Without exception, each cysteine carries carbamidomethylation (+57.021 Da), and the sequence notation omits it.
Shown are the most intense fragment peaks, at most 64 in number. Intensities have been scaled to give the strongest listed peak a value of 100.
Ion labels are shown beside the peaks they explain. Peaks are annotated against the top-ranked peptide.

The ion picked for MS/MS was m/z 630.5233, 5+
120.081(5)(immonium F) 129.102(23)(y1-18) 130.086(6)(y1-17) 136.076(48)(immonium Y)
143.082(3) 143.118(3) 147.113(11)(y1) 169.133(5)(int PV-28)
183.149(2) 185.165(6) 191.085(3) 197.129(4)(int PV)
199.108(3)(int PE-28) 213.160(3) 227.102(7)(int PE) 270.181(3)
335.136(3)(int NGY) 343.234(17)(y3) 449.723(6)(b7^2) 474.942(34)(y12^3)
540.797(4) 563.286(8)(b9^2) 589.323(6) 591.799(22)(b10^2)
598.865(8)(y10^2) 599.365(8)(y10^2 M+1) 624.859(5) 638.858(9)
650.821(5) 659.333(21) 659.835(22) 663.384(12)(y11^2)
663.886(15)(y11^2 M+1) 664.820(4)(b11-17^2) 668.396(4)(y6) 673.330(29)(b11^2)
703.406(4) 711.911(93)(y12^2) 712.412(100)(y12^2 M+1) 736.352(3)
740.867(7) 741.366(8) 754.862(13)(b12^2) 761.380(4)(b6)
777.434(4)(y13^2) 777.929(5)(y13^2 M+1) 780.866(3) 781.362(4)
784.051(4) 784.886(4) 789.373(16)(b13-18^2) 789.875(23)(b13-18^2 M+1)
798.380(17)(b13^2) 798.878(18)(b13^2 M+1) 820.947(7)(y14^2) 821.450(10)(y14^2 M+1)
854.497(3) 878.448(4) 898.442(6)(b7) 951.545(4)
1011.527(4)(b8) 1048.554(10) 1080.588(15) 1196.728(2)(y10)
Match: KVQEFEHINGYYSMPEMIRKPVEPVK (near certain)
Modified residues: none; Chemical formula: C143H222N36O40S2; Bonds covered: 14 of 25; From protein: Chromodomain-helicase-DNA-binding protein Mi-2 homolog isoform X1 (LOC113504594, A0A7E5WPT3); Position in protein: 1511-1536; Organism: Trichoplusia ni; Precursor neutral mass: 3147.580 Da

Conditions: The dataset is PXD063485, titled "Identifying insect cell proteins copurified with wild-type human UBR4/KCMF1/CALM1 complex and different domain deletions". Material from Trichoplusia ni was analysed. Sample details: strain: High Five cells; material: purified recombinant human UBR4/KCMF1/CALM1 complex with copurified insect proteins; extract: HisTrap affinity and size-exclusion purification. Proteins were digested with trypsin. Fragmentation by HCD; spectra measured on Orbitrap Exploris 480.